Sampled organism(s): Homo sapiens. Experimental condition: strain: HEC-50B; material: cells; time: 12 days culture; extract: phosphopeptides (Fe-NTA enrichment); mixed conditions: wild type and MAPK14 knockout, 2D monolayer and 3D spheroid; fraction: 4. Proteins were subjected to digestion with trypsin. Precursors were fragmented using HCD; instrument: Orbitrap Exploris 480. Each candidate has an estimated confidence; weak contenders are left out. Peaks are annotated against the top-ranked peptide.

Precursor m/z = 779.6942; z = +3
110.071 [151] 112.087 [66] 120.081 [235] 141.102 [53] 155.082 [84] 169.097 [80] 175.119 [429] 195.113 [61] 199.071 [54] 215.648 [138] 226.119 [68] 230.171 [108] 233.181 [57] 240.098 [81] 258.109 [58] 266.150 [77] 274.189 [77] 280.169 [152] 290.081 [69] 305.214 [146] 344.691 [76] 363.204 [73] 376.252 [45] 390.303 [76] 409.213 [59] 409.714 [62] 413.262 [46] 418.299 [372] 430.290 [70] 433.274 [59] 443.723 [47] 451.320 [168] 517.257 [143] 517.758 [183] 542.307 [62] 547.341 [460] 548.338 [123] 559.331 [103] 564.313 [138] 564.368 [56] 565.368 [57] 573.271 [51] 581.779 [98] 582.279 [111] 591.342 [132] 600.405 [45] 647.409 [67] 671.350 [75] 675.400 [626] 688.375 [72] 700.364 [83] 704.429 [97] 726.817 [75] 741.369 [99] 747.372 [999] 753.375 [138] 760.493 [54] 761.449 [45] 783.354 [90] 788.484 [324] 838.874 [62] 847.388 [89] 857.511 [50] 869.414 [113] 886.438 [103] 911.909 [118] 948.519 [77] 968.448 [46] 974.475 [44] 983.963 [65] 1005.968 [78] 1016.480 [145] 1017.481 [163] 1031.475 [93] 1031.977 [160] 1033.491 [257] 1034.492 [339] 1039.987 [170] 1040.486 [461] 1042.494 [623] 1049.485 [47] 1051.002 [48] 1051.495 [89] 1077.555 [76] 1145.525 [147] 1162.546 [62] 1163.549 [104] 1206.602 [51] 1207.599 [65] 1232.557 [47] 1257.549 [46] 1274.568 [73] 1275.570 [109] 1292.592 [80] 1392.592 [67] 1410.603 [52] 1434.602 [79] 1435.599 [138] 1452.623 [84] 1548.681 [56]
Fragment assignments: {"175.12": "y1 +R", "274.19": "y2 +V", "430.29": "y3 +R", "215.65": "y3++", "559.33": "y4 +E", "280.17": "y4++", "688.38": "y5 +E", "344.69": "y5++", "409.21": "y6++ +E", "418.30": "b1 +(+304.21)-L", "547.34": "b2 +E", "675.40": "b3 +Q", "788.48": "b4 +L", "948.52": "b5 +C(+57.02)", "1077.56": "b6 +E", "1206.60": "b7 +E", "413.26": "y3-NH3", "542.31": "y4-NH3", "671.35": "y5-NH3", "886.44": "y7-H3PO4", "443.72": "y7-H3PO4++", "517.26": "y8-H3PO4++", "1162.55": "y9-H3PO4", "581.78": "y9-H3PO4++", "390.30": "a1", "647.41": "a3", "760.49": "a4", "112.09": "immonium R-NH3", "120.08": "immonium F", "305.21": "tag ion", "517.76": "y8-H3PO4++ M+1", "582.28": "y9-H3PO4++ M+1", "1207.60": "b7 M+1"}
Matches:
  (+304.21)-LEQLC(+57.02)EEFS(+79.97)EEERVR (firm)
Molecular formula: C89[13C]7H155N24[15N]2O37PS | Mass error: -3.1 ppm | Cleavages seen: 13 of 14 | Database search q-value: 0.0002 | Protein match: Gametogenetin-binding protein 2 (GGNBP2, Q9H3C7) | Taxon: Homo sapiens